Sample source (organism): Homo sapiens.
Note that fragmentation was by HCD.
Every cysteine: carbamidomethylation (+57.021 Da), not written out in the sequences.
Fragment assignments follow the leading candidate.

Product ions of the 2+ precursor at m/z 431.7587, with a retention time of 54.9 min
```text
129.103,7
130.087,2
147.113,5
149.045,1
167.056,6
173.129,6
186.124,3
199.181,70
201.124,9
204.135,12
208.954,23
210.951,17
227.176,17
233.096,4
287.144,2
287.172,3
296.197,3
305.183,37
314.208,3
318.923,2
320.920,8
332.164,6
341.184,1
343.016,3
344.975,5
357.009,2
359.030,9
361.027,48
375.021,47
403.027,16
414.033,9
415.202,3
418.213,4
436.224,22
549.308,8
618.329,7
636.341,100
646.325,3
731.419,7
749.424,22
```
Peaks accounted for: 147.11: y(1)+, 204.14: y(2)+, 305.18: y(3)+, 436.22: y(4)+, 549.31: y(5)+, 636.34: y(6)+, 749.42: y(7)+, 227.18: b(2)+, 314.21: b(3)+, 129.10: y(1)-H2O+, 130.09: y(1)-NH3+, 186.12: y(2)-H2O+, 287.17: y(3)-H2O+, 418.21: y(4)-H2O+, 618.33: y(6)-H2O+, 731.42: y(7)-H2O+, 296.20: b(3)-H2O+, 199.18: a(2)+, 173.13: internal LS-CO, 201.12: internal LS, 233.10: internal MT, 332.16: internal SLM
Proposed peptide: LLSLMTGK
Estimated probability: 0.99
Runners-up: none close
Modifications: none | Molecular formula: C38H71N9O11S | Precursor error: +4.0 ppm | Intensity explained: 63% | Observed mass: 861.503 Da | Residues the ladder does not order: none